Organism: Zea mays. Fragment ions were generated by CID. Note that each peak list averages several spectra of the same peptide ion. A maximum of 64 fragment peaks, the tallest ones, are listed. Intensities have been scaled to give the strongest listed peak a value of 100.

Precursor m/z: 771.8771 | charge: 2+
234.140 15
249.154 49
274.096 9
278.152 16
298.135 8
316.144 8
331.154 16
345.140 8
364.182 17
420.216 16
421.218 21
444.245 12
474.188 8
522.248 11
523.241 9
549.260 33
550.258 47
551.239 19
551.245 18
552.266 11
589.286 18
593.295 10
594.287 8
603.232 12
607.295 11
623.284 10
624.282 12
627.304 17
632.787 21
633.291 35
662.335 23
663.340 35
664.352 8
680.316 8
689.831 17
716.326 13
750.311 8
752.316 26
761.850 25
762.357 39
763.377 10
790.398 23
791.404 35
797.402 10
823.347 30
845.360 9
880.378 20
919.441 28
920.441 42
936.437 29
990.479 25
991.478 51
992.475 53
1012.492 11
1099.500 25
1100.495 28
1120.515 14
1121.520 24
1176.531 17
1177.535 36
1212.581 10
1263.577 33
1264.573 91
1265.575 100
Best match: STAAIYLAC[Carbamidomethyl]GVDSSK
Chance of being right: 0.90
Modified residues: carbamidomethylation on C9; Chemical formula: C65H107N17O24S; Share of listed intensity explained: 34%; Cleavages seen: 6 of 14; Order not shown by the fragments: S1-A4, C9-S13, S14-K15
Annotated peaks:
y12-H2O	1265.58
y10 2+	550.26
y12-H2O 2+	633.29
b8	791.40
y8	823.35
y9	936.44
y9-NH3	919.44
y10 13C	1100.50
y7	752.32
y10	1099.50
b10-H2O	990.48
b6-H2O	589.29
b4	331.15
y2	234.14
b5	444.25
b6	607.30
precursor-NH3 2+	763.38
y11	1212.58